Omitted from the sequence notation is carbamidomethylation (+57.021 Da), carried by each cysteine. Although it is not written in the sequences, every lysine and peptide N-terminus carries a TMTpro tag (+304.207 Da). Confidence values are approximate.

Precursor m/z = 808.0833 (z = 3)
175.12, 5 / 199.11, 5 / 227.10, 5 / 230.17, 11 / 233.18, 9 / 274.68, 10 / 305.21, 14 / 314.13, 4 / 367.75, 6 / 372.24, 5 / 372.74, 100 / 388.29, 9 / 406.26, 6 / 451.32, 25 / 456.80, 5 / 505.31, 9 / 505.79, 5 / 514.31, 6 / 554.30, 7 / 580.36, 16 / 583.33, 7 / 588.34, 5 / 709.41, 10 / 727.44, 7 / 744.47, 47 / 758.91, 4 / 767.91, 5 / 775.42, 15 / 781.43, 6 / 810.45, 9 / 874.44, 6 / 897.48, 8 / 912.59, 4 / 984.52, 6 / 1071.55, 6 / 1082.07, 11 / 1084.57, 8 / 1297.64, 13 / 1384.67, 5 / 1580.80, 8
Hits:
* SRLT[+79.9663]PVSPESSSTEEK: fairly high, 95%
PTMs: phosphorylation on T4
Error: -0.2 ppm
Matched intensity: 70%
Backbone bonds with an ion: 11 of 15
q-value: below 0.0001
Source protein: Sequestosome-1 (SQSTM1, Q13501)
Residues: 266-281
Precursor neutral mass: 2421.228 Da
Residues whose order the peaks leave open: S1-R2, L3-T4, P5-V6, P8-E9
Fragment matches:
m/z 451.32: y1+
m/z 580.36: y2+
m/z 709.41: y3+
m/z 810.45: y4+
m/z 897.48: y5+
m/z 984.52: y6+
m/z 1071.55: y7+
m/z 1297.64: y9+
m/z 1384.67: y10+
m/z 1580.80: y12+
m/z 274.68: b2++
m/z 744.47: b4-H3PO4+
m/z 372.74: b4-H3PO4++
m/z 514.31: b7-H3PO4++
m/z 554.30: b7-H2O++
m/z 775.42: parent-H3PO4+++
m/z 199.11: internal PE-CO
m/z 227.10: internal PE
m/z 314.13: internal SPE
m/z 305.21: tag ion

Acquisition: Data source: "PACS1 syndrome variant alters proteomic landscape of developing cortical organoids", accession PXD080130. The sample was taken from Homo sapiens. Digest: trypsin. The measurements used Orbitrap Fusion Lumos as the mass spectrometer and HCD for fragmentation.